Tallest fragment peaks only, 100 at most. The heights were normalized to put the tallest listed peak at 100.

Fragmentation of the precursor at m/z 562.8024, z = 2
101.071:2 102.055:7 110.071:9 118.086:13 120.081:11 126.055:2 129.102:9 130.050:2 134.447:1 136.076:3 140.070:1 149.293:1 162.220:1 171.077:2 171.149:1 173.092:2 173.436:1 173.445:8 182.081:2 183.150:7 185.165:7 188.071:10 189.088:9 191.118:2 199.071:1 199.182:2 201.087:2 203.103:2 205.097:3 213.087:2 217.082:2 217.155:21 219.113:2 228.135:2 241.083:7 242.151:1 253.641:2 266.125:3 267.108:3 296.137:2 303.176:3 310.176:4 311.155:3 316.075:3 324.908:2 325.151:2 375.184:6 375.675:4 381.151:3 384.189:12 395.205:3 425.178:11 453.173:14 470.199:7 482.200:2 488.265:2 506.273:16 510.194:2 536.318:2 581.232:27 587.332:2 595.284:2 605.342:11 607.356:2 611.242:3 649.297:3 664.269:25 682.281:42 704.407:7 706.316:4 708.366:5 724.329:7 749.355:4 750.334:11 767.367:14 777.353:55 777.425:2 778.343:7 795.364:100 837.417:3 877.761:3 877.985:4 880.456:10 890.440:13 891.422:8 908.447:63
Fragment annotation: 118.086 [y1], 217.155 [y2], 201.087 [b2], 453.173 [b4], 581.232 [b5], 682.281 [b6], 795.364 [b7], 908.447 [b8], 664.269 [b6-H2O], 777.353 [b7-H2O], 778.343 [b7-NH3], 890.440 [b8-H2O], 891.422 [b8-NH3], 173.092 [a2], 425.178 [a4], 767.367 [a7], 880.456 [a8], 266.125 [HQ internal], 381.151 [DHQ internal], 482.200 [DHQT internal], 510.194 [EDHQ internal], 101.071 [Q immonium], 102.055 [E immonium], 110.071 [H immonium]
Potential peptides:
1) AEDHQTLLVV	very strong, 99%
PTMs: none
Formula: C49H81N13O17
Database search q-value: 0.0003
Organism: Homo sapiens
Order taken from the database: A1-E2, D3-H4

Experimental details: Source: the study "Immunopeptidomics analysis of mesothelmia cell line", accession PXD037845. Organism of origin: Homo sapiens. No enzymatic digestion preceded the measurement of these peptides. These spectra were measured on Orbitrap Fusion.